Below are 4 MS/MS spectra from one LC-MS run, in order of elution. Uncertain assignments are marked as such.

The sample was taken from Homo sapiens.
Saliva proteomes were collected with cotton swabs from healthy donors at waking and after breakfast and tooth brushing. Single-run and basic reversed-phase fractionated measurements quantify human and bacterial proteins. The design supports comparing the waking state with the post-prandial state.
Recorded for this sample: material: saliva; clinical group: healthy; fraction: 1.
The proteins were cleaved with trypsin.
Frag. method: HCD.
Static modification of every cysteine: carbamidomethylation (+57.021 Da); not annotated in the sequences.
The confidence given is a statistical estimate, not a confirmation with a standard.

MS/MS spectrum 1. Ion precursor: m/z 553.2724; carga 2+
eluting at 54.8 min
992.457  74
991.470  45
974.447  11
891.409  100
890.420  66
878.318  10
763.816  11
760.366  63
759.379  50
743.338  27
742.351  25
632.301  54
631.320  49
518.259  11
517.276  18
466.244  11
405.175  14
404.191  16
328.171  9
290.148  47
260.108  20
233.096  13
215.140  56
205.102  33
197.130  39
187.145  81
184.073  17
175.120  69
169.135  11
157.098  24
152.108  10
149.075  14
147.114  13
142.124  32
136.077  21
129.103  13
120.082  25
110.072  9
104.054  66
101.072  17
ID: LTMQNLN[Deamidated]DR [possible]; LTMQN[Deamidated]LNDR [unlikely]; LTMQ[Deamidated]NLNDR [unlikely]; ITMQ[Deamidated]NLNDR [unlikely]
Observed mass: 1104.530 Da
Annotated peaks (first sequence):
y_1 175.12
y_2 290.15
y_3 405.18
y_4 518.26
y_5 632.30
y_6 760.37
y_7 891.41
y_8 992.46
b_2 215.14
y_6-H2O 742.35
y_6-NH3 743.34
y_8-H2O 974.45
b_2-H2O 197.13
b_3-H2O 328.17
a_2 187.15
internal TM-CO 205.10
internal TM 233.10
internal MQ 260.11
Q immonium 101.07
M immonium 104.05

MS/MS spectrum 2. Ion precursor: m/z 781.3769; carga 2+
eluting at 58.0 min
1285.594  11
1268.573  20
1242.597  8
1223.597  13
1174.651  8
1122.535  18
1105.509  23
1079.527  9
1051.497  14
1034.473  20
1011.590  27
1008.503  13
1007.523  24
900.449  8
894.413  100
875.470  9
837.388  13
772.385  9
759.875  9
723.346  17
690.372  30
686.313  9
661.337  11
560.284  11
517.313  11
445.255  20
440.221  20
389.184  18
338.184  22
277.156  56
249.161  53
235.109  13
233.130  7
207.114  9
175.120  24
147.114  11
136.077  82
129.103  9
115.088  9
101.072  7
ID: YLYAR[Deamidated]GNYDAAQR [confident]
PTMs: citrullination on R5 | Bonds covered: 9 of 12 | Observed mass: 1560.739 Da
Annotated peaks:
y_1 175.12
y_4 445.26
y_5 560.28
y_6 723.35
y_7 837.39
y_8 894.41
y_9 1051.50
y_10 1122.54
y_11 1285.59
b_2 277.16
b_3 440.22
y_9-NH3 1034.47
y_10-NH3 1105.51
y_11-NH3 1268.57
a_2 249.16
internal YA-CO 207.11
internal YA 235.11
Q immonium 101.07
Y immonium 136.08

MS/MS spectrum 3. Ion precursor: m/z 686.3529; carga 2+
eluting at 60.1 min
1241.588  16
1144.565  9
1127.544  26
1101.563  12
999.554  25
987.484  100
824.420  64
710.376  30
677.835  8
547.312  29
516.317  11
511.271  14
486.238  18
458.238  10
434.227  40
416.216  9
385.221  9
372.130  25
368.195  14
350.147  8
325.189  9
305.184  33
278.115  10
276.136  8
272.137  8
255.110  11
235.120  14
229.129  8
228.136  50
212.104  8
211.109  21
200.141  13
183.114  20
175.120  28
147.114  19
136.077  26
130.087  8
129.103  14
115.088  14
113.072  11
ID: LNR[Deamidated]YNYIEGTK [confident]
PTMs: citrullination on R3 | Bonds covered: 8 of 10 | Observed mass: 1370.691 Da
Annotated peaks:
y_1 147.11
y_3 305.18
y_4 434.23
y_5 547.31
y_6 710.38
y_7 824.42
y_8 987.48
y_9 1144.57
b_2 228.14
b_3 385.22
y_1-H2O 129.10
y_1-NH3 130.09
y_4-H2O 416.22
y_9-NH3 1127.54
y_10-NH3 1241.59
b_2-NH3 211.11
b_3-NH3 368.20
a_2 200.14
prec-NH3(2+) 677.84
internal NR[Deamidated] 272.14
internal YN 278.12
Y immonium 136.08

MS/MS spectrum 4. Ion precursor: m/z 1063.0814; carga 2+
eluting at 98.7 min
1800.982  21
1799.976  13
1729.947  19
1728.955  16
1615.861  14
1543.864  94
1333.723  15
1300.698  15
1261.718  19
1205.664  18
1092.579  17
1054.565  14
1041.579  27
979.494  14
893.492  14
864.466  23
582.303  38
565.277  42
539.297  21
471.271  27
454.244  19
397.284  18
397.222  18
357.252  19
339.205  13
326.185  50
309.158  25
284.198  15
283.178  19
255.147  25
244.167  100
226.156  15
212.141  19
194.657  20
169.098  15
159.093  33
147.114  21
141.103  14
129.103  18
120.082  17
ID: APR[Deamidated]AGQPLQLLDASWYLPK [confident]
PTMs: citrullination on R3 | Bonds covered: 13 of 18 | Observed mass: 2124.148 Da
Annotated peaks:
y_1 147.11
y_2 244.17
y_3 357.25
y_7 864.47
y_8 979.49
y_9 1092.58
y_10 1205.66
y_11 1333.72
y_13 1543.86
y_15 1728.96
y_16 1799.98
b_2 169.10
b_3 326.19
b_4 397.22
b_5 454.24
b_6 582.30
y_1-H2O 129.10
y_2-H2O 226.16
b_3-NH3 309.16
b_6-NH3 565.28
a_2 141.10
prec-NH3(2+) 1054.57
internal PR[Deamidated] 255.15
internal QPL 339.21
W immonium 159.09
y_15 13C 1729.95
y_16 13C 1800.98